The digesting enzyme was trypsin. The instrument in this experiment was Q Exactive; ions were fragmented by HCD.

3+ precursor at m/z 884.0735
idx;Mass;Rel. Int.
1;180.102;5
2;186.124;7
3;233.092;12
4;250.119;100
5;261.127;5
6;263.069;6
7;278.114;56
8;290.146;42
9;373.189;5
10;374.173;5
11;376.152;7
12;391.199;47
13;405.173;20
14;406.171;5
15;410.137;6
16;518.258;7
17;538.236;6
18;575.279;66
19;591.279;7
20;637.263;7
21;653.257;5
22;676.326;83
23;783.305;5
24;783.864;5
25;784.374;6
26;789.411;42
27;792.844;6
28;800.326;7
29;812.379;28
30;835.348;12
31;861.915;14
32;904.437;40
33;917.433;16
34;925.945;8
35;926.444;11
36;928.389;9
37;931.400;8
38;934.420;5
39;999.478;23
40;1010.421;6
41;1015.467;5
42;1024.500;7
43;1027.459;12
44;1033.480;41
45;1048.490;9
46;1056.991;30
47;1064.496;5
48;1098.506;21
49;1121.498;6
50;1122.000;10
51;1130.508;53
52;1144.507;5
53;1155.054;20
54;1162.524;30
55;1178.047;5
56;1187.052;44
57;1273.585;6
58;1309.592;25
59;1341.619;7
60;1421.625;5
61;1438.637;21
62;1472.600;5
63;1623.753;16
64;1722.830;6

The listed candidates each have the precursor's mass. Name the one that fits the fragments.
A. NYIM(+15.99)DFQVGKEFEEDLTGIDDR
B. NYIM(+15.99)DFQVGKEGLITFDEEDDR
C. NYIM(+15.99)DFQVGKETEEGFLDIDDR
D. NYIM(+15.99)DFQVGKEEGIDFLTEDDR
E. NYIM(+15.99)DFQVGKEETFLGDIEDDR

A - NYIM(+15.99)DFQVGKEFEEDLTGIDDR. Counting the matched b and y ions gives 30 for A, 22 for B, 23 for C, 22 for D and 22 for E.

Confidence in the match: 0.99
Fragment assignments: 186.12 = internal GK | 250.12 = a2 | 261.13 = internal IM(+15.99) | 263.07 = internal M(+15.99)D | 278.11 = b2 | 290.15 = y2 | 373.19 = b3-H2O | 374.17 = b3-NH3 | 376.15 = internal IM(+15.99)D | 391.20 = b3 | 405.17 = y3 | 410.14 = internal M(+15.99)DF | 518.26 = y4 | 538.24 = b4 | 575.28 = y5 | 653.26 = b5 | 676.33 = y6 | 783.31 = b6-NH3 | 783.86 = y13++ | 789.41 = y7 | 800.33 = b6 | 812.38 = y14++ | 861.92 = y15++ | 904.44 = y8 | 917.43 = y16-NH3++ | 925.95 = y16++ | 926.44 = y16++ M+1 | 928.39 = b7 | 931.40 = b15++ | 999.48 = y17++ | 1010.42 = b8-NH3 | 1015.47 = y9-H2O | 1027.46 = b8 | 1033.48 = y9 | 1056.99 = y18++ | 1098.51 = y19-CH4SO++ | 1121.50 = y19-H2O++ | 1122.00 = y19-NH3++ | 1130.51 = y19++ | 1144.51 = y10-H2O | 1155.05 = y20-CH4SO++ | 1162.52 = y10 | 1178.05 = y20-H2O++ | 1187.05 = y20++ | 1309.59 = y11 | 1341.62 = b11 | 1438.64 = y12 | 1623.75 = y14 | 1722.83 = y15